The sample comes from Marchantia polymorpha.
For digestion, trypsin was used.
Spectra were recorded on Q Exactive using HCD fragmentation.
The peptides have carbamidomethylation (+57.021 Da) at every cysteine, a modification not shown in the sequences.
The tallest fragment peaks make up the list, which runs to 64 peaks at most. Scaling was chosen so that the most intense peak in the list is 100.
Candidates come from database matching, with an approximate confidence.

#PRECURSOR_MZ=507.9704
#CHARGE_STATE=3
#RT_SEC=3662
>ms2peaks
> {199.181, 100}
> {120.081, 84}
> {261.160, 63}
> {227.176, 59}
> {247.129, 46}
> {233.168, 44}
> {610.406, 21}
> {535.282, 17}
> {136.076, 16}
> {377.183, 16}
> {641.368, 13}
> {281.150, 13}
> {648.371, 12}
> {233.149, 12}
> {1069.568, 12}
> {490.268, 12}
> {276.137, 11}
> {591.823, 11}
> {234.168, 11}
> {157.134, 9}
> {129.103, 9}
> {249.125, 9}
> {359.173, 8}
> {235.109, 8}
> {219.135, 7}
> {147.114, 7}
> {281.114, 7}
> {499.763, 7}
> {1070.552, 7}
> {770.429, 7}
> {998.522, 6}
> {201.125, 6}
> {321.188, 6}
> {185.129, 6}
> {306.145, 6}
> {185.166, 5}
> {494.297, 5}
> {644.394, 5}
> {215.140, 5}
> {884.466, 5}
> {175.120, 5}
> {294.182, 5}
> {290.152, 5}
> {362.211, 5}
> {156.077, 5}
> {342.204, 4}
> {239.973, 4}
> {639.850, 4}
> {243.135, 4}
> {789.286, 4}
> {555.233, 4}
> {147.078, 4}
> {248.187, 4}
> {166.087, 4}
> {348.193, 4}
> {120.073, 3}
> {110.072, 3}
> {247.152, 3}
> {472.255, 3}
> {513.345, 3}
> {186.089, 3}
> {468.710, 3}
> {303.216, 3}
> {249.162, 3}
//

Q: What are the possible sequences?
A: LIIIANNCPPLRK (secure, 99%)

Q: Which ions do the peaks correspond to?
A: 129.10 is y1-H2O, 147.11 is y1, 199.18 is a2, 227.18 is b2, 303.22 is y2, 499.76 is y8++, 513.35 is y4, 535.28 is y9++, 591.82 is y10++, 610.41 is y5, 639.85 is y11-NH3++, 648.37 is y11++, 770.43 is y6, 884.47 is y7, 998.52 is y8, 1069.57 is y9

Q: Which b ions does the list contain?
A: b2.

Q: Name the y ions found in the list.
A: y1, y2, y4, y5, y6, y7, y8, y9, y10 and y11.

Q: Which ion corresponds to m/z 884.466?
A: m/z 884.466 is y7: the last 7 residues (NCPPLRK), charge 1+.

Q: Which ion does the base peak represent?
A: m/z 199.181, ion a2, the first 2 residues (LI), charge 1+, minus CO.